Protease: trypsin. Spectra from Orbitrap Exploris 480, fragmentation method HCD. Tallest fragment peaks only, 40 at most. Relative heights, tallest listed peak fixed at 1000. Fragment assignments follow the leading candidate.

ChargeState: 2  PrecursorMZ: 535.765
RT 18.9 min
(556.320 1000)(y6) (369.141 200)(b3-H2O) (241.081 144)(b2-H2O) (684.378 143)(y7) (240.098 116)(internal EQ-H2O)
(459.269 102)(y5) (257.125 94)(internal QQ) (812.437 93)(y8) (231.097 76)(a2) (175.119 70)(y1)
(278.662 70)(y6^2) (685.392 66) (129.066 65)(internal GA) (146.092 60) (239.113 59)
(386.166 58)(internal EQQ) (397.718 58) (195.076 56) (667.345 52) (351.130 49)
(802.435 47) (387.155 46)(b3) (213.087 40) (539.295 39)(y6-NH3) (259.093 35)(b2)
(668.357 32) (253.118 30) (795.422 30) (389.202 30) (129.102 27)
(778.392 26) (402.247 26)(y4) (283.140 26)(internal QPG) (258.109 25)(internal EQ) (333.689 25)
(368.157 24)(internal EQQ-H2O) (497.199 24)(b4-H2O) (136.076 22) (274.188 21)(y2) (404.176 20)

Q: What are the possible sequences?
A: EEQQPGGAVR
Reliability: secure, 99%

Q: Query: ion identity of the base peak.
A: The ion y6 accounts for m/z 556.320: the last 6 residues (PGGAVR), charge 1+.

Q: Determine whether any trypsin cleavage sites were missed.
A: No, none.